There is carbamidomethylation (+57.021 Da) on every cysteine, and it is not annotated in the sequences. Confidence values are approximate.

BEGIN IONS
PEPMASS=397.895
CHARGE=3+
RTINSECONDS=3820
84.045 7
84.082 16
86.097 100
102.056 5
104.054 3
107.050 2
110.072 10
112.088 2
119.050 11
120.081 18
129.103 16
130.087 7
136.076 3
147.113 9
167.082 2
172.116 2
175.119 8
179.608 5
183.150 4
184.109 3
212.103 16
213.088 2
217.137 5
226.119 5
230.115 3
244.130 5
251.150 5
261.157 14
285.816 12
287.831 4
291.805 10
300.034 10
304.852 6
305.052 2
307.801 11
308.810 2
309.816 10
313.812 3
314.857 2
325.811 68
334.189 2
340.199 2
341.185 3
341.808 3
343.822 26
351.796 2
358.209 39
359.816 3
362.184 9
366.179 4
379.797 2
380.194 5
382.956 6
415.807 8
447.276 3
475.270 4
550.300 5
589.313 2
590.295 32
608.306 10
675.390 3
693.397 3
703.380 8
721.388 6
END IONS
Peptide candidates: {"ELHIN[+0.9840]LIPNK": "high"}
Backbone bonds with an ion: 6 of 9; Measured neutral mass: 1190.663 Da
Fragment annotation: 147.113 -> y1+, 261.157 -> y2+, 358.209 -> y3+, 179.608 -> y3++, 380.194 -> b3+, 608.306 -> b5+, 721.388 -> b6+, 129.103 -> y1-H2O+, 130.087 -> y1-NH3+, 244.130 -> y2-NH3+, 340.199 -> y3-H2O+, 341.185 -> y3-NH3+, 362.184 -> b3-H2O+, 590.295 -> b5-H2O+, 703.380 -> b6-H2O+, 102.056 -> a1+, 693.397 -> a6+, 184.109 -> int PN-CO, 212.103 -> int PN, 251.150 -> int LH, 366.179 -> int HIN[+0.9840], 84.045 -> imm(E-H2O), 84.082 -> imm(K-NH3), 86.097 -> imm(L/I), 110.072 -> imm(H)

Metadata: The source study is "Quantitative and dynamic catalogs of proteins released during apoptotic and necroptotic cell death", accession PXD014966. The specimen is from Homo sapiens. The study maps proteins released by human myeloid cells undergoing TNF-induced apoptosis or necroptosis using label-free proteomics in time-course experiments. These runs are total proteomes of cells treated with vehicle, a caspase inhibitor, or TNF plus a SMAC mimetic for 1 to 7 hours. Protein cleavage by trypsin. Ion dissociation was performed by HCD.